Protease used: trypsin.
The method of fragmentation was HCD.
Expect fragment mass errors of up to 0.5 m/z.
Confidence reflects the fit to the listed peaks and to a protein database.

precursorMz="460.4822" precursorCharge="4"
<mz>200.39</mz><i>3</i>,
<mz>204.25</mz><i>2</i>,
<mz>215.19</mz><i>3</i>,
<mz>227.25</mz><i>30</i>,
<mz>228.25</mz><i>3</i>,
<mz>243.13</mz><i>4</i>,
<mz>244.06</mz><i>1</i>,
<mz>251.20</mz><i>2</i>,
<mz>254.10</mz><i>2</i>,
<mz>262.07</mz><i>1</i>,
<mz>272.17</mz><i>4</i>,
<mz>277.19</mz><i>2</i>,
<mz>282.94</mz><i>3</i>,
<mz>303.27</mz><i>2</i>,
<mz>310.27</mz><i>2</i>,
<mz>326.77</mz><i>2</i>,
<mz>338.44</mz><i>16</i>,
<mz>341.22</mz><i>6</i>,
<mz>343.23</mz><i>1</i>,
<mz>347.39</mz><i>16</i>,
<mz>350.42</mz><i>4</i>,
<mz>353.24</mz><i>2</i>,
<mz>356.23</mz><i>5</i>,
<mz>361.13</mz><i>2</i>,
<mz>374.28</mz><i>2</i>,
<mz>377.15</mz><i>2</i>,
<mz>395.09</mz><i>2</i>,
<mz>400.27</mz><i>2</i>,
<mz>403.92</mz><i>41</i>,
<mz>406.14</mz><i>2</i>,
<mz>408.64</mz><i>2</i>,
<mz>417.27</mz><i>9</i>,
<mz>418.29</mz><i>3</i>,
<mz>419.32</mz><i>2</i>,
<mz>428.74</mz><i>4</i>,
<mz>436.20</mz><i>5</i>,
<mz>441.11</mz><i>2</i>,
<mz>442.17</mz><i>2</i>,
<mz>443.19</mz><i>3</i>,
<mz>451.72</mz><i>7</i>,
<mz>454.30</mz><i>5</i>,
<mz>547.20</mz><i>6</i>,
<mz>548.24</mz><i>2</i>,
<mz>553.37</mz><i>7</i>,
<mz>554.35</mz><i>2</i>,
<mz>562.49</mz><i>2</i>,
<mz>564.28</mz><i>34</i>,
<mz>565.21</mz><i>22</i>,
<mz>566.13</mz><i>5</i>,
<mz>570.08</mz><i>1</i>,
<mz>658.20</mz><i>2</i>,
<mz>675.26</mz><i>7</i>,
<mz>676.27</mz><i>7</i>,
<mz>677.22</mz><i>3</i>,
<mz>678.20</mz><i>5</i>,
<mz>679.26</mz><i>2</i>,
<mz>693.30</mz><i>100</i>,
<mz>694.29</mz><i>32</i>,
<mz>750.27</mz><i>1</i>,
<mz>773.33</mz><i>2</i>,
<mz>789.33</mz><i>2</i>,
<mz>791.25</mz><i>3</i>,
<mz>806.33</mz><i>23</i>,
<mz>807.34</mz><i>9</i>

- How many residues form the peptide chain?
  17 residues long.

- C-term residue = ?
  That is lysine (K).

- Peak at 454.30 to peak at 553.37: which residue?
  They sit 99.07 apart, and that matches valine (V) (residue mass 99.07).

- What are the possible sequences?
  M[+15.9949]GVHIEQSSSDVVIHGK
Confidence: very strong

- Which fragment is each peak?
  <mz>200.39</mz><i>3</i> [unknown],
<mz>204.25</mz><i>2</i> [unknown],
<mz>215.19</mz><i>3</i> [unknown],
<mz>227.25</mz><i>30</i> [unknown],
<mz>228.25</mz><i>3</i> [unknown],
<mz>243.13</mz><i>4</i> [unknown],
<mz>244.06</mz><i>1</i> [unknown],
<mz>251.20</mz><i>2</i> [unknown],
<mz>254.10</mz><i>2</i> [unknown],
<mz>262.07</mz><i>1</i> [unknown],
<mz>272.17</mz><i>4</i> [unknown],
<mz>277.19</mz><i>2</i> [unknown],
<mz>282.94</mz><i>3</i> [unknown],
<mz>303.27</mz><i>2</i> [unknown],
<mz>310.27</mz><i>2</i> [unknown],
<mz>326.77</mz><i>2</i> [unknown],
<mz>338.44</mz><i>16</i> [unknown],
<mz>341.22</mz><i>6</i> [y3],
<mz>343.23</mz><i>1</i> [unknown],
<mz>347.39</mz><i>16</i> [unknown],
<mz>350.42</mz><i>4</i> [unknown],
<mz>353.24</mz><i>2</i> [unknown],
<mz>356.23</mz><i>5</i> [unknown],
<mz>361.13</mz><i>2</i> [unknown],
<mz>374.28</mz><i>2</i> [unknown],
<mz>377.15</mz><i>2</i> [unknown],
<mz>395.09</mz><i>2</i> [unknown],
<mz>400.27</mz><i>2</i> [unknown],
<mz>403.92</mz><i>41</i> [unknown],
<mz>406.14</mz><i>2</i> [unknown],
<mz>408.64</mz><i>2</i> [unknown],
<mz>417.27</mz><i>9</i> [unknown],
<mz>418.29</mz><i>3</i> [unknown],
<mz>419.32</mz><i>2</i> [unknown],
<mz>428.74</mz><i>4</i> [unknown],
<mz>436.20</mz><i>5</i> [unknown],
<mz>441.11</mz><i>2</i> [unknown],
<mz>442.17</mz><i>2</i> [unknown],
<mz>443.19</mz><i>3</i> [unknown],
<mz>451.72</mz><i>7</i> [unknown],
<mz>454.30</mz><i>5</i> [y4],
<mz>547.20</mz><i>6</i> [unknown],
<mz>548.24</mz><i>2</i> [unknown],
<mz>553.37</mz><i>7</i> [y5],
<mz>554.35</mz><i>2</i> [unknown],
<mz>562.49</mz><i>2</i> [unknown],
<mz>564.28</mz><i>34</i> [unknown],
<mz>565.21</mz><i>22</i> [unknown],
<mz>566.13</mz><i>5</i> [unknown],
<mz>570.08</mz><i>1</i> [unknown],
<mz>658.20</mz><i>2</i> [unknown],
<mz>675.26</mz><i>7</i> [unknown],
<mz>676.27</mz><i>7</i> [unknown],
<mz>677.22</mz><i>3</i> [unknown],
<mz>678.20</mz><i>5</i> [unknown],
<mz>679.26</mz><i>2</i> [unknown],
<mz>693.30</mz><i>100</i> [b13²⁺],
<mz>694.29</mz><i>32</i> [unknown],
<mz>750.27</mz><i>1</i> [unknown],
<mz>773.33</mz><i>2</i> [unknown],
<mz>789.33</mz><i>2</i> [unknown],
<mz>791.25</mz><i>3</i> [unknown],
<mz>806.33</mz><i>23</i> [unknown],
<mz>807.34</mz><i>9</i> [unknown]

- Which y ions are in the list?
  y3, y4 and y5.